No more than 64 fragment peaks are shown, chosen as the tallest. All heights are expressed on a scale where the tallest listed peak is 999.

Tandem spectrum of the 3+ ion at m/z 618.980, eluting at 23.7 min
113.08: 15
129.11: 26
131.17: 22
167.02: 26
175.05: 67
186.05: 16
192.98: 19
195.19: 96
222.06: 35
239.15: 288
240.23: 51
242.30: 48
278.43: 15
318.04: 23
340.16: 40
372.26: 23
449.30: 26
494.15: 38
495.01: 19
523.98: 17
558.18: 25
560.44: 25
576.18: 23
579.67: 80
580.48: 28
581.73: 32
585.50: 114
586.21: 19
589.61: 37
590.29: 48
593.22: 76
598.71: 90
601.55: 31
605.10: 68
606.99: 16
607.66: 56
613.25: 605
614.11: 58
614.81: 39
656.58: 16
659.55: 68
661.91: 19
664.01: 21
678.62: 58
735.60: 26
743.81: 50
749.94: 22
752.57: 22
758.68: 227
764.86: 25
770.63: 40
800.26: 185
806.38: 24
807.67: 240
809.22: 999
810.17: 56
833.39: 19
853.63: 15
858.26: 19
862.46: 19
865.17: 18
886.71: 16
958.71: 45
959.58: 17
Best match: THTC[+57.0215]GAIRPSDVGQTVR (confident, 99%)
PTMs: carbamidomethylation on C4
Molecular formula: C75H127N27O26S
Share of listed intensity explained: 61%
Cleavages seen: 8 of 16
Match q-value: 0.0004
Protein: Aspartate--tRNA(Asp/Asn) ligase (aspS, B7KN33)
Protein's organism: Methylorubrum extorquens
Peak assignments: y(1) 175.05, b(2) 239.15, b(3) 340.16, b(8)²⁺ 449.30, y(5) 560.44, y(16)³⁺ 585.50, b(11)²⁺ 598.71, p-H2O³⁺ 613.25, y(6) 659.55, y(13)²⁺ 678.62, y(14)²⁺ 758.68, y(15)-H2O²⁺ or y(15)-NH3²⁺ 800.26, y(15)²⁺ 809.22, y(9) 958.71, y(9) 13C 959.58

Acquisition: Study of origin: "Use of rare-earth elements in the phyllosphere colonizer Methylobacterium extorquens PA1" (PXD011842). Derived from Methylorubrum extorquens PA1. Sample conditions: strain: PA1; material: bacterial cells. Digested with trypsin. Mass spectrometer: Orbitrap Fusion. Fragmentation method: HCD. The fragment scans are low resolution (about ±0.5 m/z).